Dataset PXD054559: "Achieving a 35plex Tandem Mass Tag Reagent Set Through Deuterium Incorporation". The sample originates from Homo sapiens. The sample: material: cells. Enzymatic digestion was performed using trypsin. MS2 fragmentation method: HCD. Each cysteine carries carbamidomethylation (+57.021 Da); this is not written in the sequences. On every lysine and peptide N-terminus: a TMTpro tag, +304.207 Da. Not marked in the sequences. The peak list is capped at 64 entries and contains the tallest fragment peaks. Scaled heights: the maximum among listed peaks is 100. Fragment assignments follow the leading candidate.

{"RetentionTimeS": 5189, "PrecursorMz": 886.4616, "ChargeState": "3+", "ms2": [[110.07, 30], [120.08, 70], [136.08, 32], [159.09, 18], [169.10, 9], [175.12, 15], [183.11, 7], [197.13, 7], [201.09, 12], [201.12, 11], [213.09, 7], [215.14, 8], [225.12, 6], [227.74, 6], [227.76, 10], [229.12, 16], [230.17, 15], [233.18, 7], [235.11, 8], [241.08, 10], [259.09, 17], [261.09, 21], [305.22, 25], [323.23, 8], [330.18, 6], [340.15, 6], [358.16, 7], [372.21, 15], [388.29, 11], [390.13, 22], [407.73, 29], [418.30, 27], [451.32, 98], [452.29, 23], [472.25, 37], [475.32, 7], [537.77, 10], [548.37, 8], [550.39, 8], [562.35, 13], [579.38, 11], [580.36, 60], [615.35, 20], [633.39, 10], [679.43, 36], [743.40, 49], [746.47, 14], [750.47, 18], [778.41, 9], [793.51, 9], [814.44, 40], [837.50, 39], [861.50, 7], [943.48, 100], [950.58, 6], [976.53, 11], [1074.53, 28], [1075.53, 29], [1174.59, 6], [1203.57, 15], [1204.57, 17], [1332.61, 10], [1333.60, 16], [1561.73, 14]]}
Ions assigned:
  451.32 y1 +K
  580.36 y2 +E
  679.43 y3 +V
  750.47 y4 +A
  837.50 y5 +S
  950.58 y6 +I
  615.35 b2 +FY
  743.40 b3 +Q
  814.44 b4 +A
  943.48 b5 +E
  1074.53 b6 +M
  1203.57 b7 +E
  1332.61 b8 +E
  562.35 y2-H2O
  183.11 int. IS-H2O
  201.09 int. AE
  201.12 int. IS
  229.12 int. LD
  241.08 int. EE-H2O
  259.09 int. EE
  261.09 int. EM
  340.15 int. ELD-H2O
  358.16 int. ELD
  390.13 int. EME
  120.08 F immonium
  136.08 Y immonium
  305.22 cleaved tag
  1075.53 b6 13C
  1204.57 b7 13C
Possible sequences: {"FYQAEMEELDFISAVEK": "99%"}
Molecular formula: C109[13C]14H187N21[15N]4O37S; Precursor mass error: +1.4 ppm; Matched intensity: 66%; Bond coverage: 13 of 16; Protein match: Serpin B6 (SERPINB6, P35237); Order not shown by the fragments: F1-Y2, L9-F11